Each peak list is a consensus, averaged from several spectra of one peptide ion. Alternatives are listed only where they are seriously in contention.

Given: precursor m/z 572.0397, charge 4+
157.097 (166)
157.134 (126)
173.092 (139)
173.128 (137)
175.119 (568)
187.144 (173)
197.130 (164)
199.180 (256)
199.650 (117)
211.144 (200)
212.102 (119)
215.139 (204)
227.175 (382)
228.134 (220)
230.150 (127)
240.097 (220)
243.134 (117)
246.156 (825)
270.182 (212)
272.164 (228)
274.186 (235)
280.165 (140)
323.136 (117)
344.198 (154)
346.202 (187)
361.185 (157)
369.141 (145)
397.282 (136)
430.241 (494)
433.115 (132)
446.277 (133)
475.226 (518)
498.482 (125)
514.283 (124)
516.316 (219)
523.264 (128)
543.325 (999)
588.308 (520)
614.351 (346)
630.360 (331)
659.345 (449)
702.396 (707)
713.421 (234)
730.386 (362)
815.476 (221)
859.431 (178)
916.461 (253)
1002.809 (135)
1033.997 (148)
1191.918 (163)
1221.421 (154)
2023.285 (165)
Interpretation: TKLEAAVAEAEQQGEAALNDAR (0.99)
Theoretical neutral mass: 2284.1295 Da | Stretches of unproven order: T1-K2, L3-A5, A8-Q13
Peak identities:
157.097 (166) [n/a]
157.134 (126) [n/a]
173.092 (139) [n/a]
173.128 (137) [n/a]
175.119 (568) [y(1)]
187.144 (173) [n/a]
197.130 (164) [n/a]
199.180 (256) [n/a]
199.650 (117) [n/a]
211.144 (200) [n/a]
212.102 (119) [n/a]
215.139 (204) [int LE-28]
227.175 (382) [n/a]
228.134 (220) [b(4)-17^2]
230.150 (127) [b(2)]
240.097 (220) [n/a]
243.134 (117) [int LE]
246.156 (825) [y(2)]
270.182 (212) [n/a]
272.164 (228) [b(5)^2]
274.186 (235) [n/a]
280.165 (140) [n/a]
323.136 (117) [n/a]
344.198 (154) [n/a]
346.202 (187) [n/a]
361.185 (157) [y(3)]
369.141 (145) [n/a]
397.282 (136) [n/a]
430.241 (494) [n/a]
433.115 (132) [n/a]
446.277 (133) [n/a]
475.226 (518) [y(4)]
498.482 (125) [n/a]
514.283 (124) [n/a]
516.316 (219) [n/a]
523.264 (128) [n/a]
543.325 (999) [b(5)]
588.308 (520) [y(5)]
614.351 (346) [b(6)]
630.360 (331) [n/a]
659.345 (449) [y(6)]
702.396 (707) [n/a]
713.421 (234) [b(7)]
730.386 (362) [y(7)]
815.476 (221) [n/a]
859.431 (178) [y(8)]
916.461 (253) [y(9)]
1002.809 (135) [n/a]
1033.997 (148) [n/a]
1191.918 (163) [n/a]
1221.421 (154) [n/a]
2023.285 (165) [n/a]

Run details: The sample derives from Escherichia coli. Fragmentation was carried out by HCD.